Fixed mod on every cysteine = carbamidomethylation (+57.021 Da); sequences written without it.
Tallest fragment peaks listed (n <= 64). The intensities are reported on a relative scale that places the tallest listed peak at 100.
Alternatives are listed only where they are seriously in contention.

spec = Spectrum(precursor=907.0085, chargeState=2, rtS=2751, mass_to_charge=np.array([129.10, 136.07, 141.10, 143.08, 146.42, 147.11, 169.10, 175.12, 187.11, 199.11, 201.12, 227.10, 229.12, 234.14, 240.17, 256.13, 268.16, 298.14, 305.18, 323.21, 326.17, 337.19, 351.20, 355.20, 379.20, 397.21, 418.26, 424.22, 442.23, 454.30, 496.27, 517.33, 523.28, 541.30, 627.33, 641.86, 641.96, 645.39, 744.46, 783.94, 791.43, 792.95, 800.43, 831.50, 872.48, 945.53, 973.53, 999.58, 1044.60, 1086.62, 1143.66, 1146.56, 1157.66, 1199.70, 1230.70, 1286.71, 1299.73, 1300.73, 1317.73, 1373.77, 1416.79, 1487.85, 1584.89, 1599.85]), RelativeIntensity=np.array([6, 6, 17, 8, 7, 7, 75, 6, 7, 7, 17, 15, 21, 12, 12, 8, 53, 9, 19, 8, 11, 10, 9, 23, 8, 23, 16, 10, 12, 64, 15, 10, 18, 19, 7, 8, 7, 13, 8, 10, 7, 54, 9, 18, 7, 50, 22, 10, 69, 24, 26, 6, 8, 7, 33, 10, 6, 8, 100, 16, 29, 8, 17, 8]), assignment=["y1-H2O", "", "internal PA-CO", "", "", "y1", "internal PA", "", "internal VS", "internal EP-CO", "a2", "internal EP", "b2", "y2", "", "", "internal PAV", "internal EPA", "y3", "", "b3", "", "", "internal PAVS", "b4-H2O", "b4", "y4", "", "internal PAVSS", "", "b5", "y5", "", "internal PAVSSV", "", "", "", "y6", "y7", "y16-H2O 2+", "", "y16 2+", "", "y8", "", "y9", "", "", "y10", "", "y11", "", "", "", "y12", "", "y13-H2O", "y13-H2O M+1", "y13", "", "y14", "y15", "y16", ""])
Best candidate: VEPAVSSVVNSVQVLASK
Posterior probability: 99%
Also possible: -
Modified residues: none
Elemental formula: C79H137N21O27
Cleavages seen: 16 of 17
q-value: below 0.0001
Protein: Ribosome-binding protein 1 (RRBP1, Q28298)
Protein's organism: Canis lupus
Residues whose order the peaks leave open: V1-E2

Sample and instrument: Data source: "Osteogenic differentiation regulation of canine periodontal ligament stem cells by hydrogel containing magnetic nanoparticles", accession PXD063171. The biological source of the sample is Canis lupus lupus. Proteins extracted in urea/TEAB with protease inhibitor (EasyPep kit), reduced with TCEP, alkylated with iodoacetamide, digested 3 h, cleaned up, dried and resuspended in 0.1% formic acid; analysed on a Q Exactive. Recorded for this sample: material: periodontal ligament stem cells. Proteins were digested with trypsin. MS used: Q Exactive.